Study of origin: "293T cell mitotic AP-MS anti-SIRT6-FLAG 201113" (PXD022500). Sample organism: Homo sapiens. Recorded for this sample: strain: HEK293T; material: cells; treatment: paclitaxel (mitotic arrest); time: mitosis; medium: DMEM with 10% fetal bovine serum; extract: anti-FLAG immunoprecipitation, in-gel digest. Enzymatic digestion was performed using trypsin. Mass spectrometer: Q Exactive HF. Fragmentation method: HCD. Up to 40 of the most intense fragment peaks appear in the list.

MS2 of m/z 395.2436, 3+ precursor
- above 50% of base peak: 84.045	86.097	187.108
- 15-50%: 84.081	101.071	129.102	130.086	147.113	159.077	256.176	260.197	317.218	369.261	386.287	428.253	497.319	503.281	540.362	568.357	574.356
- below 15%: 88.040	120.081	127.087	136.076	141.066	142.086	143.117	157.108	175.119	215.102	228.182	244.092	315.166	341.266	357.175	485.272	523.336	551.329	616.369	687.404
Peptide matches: {"RVLQALE(+57.02)GLK": "strong"}
Modifications: carbamidomethylation on E7
Formula: C52H94N16O15
Precursor error: +0.4 ppm
Share of listed intensity explained: 70%
Cleavages seen: 8 of 9
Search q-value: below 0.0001
From protein: Small ribosomal subunit protein eS19 (RPS19, P39019)
Residues: 102-111
Organism: Homo sapiens
Observed mass: 1182.709 Da
Residues whose order the peaks leave open: R1-V2
Fragment matches: 147.113: y1, 260.197: y2, 317.218: y3, 503.281: y4, 616.369: y5, 687.404: y6, 256.176: b2, 369.261: b3, 497.319: b4, 568.357: b5, 129.102: y1-H2O, 130.086: y1-NH3, 485.272: y4-H2O, 120.081: b2-NH3++, 551.329: b5-NH3, 228.182: a2, 341.266: a3, 540.362: a5, 244.092: int. E(+57.02)G, 357.175: int. LE(+57.02)G, 84.045: imm(Q-NH3), 84.081: imm(K-NH3), 86.097: imm(L/I), 101.071: imm(Q)